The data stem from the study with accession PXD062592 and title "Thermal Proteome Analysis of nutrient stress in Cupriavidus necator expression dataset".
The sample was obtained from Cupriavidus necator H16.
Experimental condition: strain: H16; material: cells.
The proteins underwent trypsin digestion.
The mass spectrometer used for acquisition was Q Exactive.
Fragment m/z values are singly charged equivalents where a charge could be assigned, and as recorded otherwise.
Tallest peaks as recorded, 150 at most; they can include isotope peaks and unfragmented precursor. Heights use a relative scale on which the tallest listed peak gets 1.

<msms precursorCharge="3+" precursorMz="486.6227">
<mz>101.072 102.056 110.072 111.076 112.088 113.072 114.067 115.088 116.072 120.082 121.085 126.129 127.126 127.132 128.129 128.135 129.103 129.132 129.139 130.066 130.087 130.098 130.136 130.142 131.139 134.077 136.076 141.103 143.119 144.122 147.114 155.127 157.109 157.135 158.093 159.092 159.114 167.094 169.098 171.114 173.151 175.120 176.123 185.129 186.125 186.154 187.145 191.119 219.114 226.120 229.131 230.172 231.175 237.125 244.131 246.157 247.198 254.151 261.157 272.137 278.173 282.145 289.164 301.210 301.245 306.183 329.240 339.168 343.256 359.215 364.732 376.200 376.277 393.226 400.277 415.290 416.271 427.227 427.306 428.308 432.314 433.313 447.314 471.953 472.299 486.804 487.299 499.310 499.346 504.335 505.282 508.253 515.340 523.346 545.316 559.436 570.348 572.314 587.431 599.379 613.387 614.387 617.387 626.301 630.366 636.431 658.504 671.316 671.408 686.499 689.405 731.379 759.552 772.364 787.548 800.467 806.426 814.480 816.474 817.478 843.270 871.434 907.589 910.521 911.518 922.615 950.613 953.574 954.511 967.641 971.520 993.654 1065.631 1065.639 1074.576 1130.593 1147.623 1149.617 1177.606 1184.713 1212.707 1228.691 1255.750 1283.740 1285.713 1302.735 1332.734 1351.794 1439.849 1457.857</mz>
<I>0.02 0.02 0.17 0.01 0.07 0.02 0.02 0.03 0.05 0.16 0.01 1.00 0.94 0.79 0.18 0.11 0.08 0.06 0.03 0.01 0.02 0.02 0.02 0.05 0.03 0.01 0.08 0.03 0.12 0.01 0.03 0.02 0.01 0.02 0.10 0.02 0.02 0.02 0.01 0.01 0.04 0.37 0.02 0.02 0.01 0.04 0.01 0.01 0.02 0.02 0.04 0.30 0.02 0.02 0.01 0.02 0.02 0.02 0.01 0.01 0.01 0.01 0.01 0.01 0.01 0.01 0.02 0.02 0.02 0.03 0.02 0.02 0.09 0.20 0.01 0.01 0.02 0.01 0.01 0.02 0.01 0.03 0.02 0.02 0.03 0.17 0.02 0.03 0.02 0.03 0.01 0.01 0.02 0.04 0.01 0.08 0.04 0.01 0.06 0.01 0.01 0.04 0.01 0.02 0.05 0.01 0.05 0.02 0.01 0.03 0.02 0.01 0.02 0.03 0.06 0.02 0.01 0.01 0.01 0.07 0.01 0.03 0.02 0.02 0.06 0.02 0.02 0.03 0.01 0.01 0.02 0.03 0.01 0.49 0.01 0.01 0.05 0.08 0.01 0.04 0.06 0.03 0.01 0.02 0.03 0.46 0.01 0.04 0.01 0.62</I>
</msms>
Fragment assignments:
175.120: y1 +R
246.157: y2 +A
393.226: y3 +F
508.253: y4 +D
671.316: y5 +Y
772.364: y6 +T
871.434: y7 +V
587.431: b1 +(+229.16)-K(+229.16)
686.499: b2 +V
787.548: b3 +T
950.613: b4 +Y
1065.639: b5 +D
1212.707: b6 +F
1283.740: b7 +A
157.109: y1-H2O
158.093: y1-NH3
229.131: y2-NH3
376.200: y3-NH3
559.436: a1
658.504: a2
759.552: a3
922.615: a4
1184.713: a6
1255.750: a7
1457.857: prec
112.088: R-NH3 immonium
120.082: F immonium
136.076: Y immonium
230.172: tag ion
126.129: tag reporter
127.126: tag reporter
127.132: tag reporter
128.129: tag reporter
128.135: tag reporter
129.132: tag reporter
129.139: tag reporter
130.136: tag reporter
130.142: tag reporter
131.139: tag reporter
121.085: F immonium M+1
176.123: y1 M+1
231.175: tag ion M+1
Hits:
#1 (+229.16)-K(+229.16)VTYDFAR - high
PTMs: a TMT 6/10/11-plex tag on the N-terminus and a TMT 6/10/11-plex tag on K1; Calculated mass: 1456.8444 Da; Mass error: +1.3 ppm; Share of listed intensity explained: 66%; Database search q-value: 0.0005; From protein: Isocitrate dehydrogenase [NADP] (icd1, Q0K790); Order not fixed by the main ion series: none